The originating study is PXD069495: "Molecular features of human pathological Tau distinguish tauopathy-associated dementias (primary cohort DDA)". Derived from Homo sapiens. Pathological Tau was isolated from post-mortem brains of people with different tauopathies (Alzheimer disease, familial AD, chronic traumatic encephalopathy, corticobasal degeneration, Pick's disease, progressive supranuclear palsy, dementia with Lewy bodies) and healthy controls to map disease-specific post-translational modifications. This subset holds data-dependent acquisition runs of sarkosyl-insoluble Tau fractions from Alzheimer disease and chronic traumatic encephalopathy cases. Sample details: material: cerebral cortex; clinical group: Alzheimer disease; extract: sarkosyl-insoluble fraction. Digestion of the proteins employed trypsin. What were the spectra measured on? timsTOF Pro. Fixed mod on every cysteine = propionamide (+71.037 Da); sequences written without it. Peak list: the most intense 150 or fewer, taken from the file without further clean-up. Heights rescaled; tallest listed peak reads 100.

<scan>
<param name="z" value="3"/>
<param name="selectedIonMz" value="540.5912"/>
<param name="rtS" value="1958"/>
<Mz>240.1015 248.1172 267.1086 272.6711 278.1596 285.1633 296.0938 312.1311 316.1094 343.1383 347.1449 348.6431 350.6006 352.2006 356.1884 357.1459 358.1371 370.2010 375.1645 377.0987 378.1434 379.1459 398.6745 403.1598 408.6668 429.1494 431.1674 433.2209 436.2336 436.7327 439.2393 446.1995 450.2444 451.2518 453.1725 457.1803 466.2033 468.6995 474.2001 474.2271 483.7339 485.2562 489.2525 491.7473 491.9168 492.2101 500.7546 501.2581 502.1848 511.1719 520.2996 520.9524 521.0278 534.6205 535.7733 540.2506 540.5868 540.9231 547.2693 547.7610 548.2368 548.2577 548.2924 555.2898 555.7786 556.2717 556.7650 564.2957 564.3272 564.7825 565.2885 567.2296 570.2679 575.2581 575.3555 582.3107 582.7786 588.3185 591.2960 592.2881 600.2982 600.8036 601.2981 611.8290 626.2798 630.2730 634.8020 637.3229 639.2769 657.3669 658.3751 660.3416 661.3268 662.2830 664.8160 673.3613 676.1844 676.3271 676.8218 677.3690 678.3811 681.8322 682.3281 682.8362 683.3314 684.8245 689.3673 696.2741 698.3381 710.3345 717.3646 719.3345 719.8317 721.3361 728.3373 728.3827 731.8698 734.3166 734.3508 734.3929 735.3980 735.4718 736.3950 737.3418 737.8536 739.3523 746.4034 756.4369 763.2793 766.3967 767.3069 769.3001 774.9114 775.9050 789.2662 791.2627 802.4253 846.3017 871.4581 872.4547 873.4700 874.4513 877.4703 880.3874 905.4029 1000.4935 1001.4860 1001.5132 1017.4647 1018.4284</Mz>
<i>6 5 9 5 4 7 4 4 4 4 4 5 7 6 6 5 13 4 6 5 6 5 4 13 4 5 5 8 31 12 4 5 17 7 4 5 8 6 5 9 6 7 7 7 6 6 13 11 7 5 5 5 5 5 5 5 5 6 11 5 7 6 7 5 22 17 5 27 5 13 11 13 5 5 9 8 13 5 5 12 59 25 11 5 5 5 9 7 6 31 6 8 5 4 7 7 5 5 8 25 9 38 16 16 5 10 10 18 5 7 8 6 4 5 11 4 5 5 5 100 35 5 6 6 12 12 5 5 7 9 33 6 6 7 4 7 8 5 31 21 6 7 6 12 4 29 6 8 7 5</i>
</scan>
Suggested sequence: EQYAQEHGLNFQR 99%
Mods: none | Neutral mass: 1618.752 Da
Fragment assignments:
m/z 450.2444: y3
m/z 564.2957: y4
m/z 677.3690: y5
m/z 734.3929: y6
m/z 871.4581: y7
m/z 436.2336: y7^2
m/z 1000.4935: y8
m/z 500.7546: y8^2
m/z 564.7825: y9^2
m/z 600.2982: y10^2
m/z 681.8322: y11^2
m/z 492.2101: b4
m/z 433.2209: y3-NH3
m/z 547.2693: y4-NH3
m/z 660.3416: y5-NH3
m/z 717.3646: y6-NH3
m/z 491.7473: y8-H2O^2
m/z 555.7786: y9-H2O^2
m/z 556.2717: y9-NH3^2
m/z 591.2960: y10-H2O^2
m/z 737.3418: y12-NH3^2
m/z 240.1015: b2-H2O
m/z 403.1598: b3-H2O
m/z 474.2001: b4-H2O
m/z 267.1086: EH internal
m/z 466.2033: AQEH internal
m/z 436.7327: y7^2 iso1
m/z 451.2518: y3 iso1
m/z 501.2581: y8^2 iso1
m/z 565.2885: y9^2 iso1
m/z 600.8036: y10^2 iso1
m/z 682.3281: y11^2 iso1
m/z 682.8362: y11^2 iso2
m/z 735.3980: y6 iso1
m/z 736.3950: y6 iso2
m/z 872.4547: y7 iso1
Probable co-eluting peptide: YSTHLHLAEDCMK/3 at m/z 540.25, with y4 567.2296, y5 696.2741, b6 739.3523, y6 767.3069, y7 880.3874